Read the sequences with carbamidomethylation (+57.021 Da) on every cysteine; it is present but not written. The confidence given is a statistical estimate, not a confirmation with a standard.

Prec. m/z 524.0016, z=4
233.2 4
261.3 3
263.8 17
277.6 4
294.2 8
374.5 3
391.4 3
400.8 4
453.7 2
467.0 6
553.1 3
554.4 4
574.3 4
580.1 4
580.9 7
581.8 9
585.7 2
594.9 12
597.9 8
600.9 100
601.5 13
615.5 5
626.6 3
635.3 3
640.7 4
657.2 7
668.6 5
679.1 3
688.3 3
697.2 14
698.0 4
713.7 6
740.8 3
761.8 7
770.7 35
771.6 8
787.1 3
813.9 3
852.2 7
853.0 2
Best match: RHPYFYAPELLFFAKR and a calcium ion in place of two protons (+37.947 Da), position not fixed by the fragments
Probability correct: 90%
Also possible: n/a
From protein: Albumin (ALB, P02768)
Precursor neutral mass: 2091.977 Da
Annotation: 294.2: b2; 554.4: b4; 580.1: y9^2+; 594.9: y14-18^3+; 615.5: y10^2+; 668.6: y5; 697.2: y11^2+; 713.7: b11^2+; 770.7: y12^2+; 787.1: b12^2+

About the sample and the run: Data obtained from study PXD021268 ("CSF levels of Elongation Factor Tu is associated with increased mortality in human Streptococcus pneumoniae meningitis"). The origin of the sample is Homo sapiens. Conditions of this sample: material: cerebrospinal fluid; clinical group: pneumococcal meningitis; time: hospital admission, before antibiotics. Protein cleavage by trypsin. Spectra were recorded on LTQ Orbitrap using CID fragmentation. Expect fragment mass errors of up to 0.5 m/z.